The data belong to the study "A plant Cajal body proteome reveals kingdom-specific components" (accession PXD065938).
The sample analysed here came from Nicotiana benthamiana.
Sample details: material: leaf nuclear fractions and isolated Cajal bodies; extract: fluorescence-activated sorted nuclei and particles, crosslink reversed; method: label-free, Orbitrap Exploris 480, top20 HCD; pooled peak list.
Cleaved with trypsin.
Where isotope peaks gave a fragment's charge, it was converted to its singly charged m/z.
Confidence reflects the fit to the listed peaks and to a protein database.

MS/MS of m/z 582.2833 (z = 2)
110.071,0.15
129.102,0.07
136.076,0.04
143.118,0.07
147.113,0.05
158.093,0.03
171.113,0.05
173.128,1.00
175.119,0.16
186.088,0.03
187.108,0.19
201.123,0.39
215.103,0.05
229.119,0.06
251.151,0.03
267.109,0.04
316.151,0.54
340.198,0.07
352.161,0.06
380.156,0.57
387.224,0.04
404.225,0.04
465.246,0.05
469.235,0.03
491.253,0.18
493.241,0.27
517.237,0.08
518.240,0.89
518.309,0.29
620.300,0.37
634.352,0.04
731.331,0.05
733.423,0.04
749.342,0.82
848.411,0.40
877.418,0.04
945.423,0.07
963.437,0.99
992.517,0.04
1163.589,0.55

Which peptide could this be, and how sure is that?
SLDVEESTQR 99%

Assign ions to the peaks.
158.093: y(1)-17, 173.128: a(2), 175.119: y(1), 187.108: DV-28 internal, 201.123: b(2), 215.103: DV internal, 229.119: LD internal, 316.151: b(3), 404.225: y(3), 491.253: y(4), 620.300: y(5), 731.331: y(6)-18, 749.342: y(6), 848.411: y(7), 945.423: y(8)-18, 963.437: y(8)

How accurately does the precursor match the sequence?
The calculated m/z comes out at 582.2806, for an error of +4.7 ppm.

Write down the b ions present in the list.
b2 and b3.

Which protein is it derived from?
Zinc finger CCCH domain-containing protein 13-like isoform X1 (LOC104217307, A0A1U7VCM5, Nicotiana sylvestris), residues 680 to 689 (not unique: other genes encoding it, 2).

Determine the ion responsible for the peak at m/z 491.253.
Ion: y(4). m/z: 491.253. Corresponds to the last 4 residues (STQR), charge 1+.